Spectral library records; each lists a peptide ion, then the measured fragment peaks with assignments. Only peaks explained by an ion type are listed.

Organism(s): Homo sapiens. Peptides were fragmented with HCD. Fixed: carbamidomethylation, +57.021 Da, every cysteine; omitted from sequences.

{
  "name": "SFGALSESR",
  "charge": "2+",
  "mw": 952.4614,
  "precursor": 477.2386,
  "msms": [[120.081,12,"imm F"],[175.120,5,"y(1)"],[207.113,87,"a(2)"],[235.108,13,"b(2)"],[262.151,10,"y(2)"],[274.119,1,"b(3)-H2O"],[276.135,1,"internal-FGA"],[292.130,18,"b(3)"],[335.172,3,"a(4)"],[345.156,1,"b(4)-H2O"],[363.168,4,"b(4)"],[391.194,3,"y(3)"],[591.311,27,"y(5)"],[662.352,12,"y(6)"],[701.364,4,"y(7)-H2O"],[719.370,100,"y(7)"]]
}
Posterior probability: 99%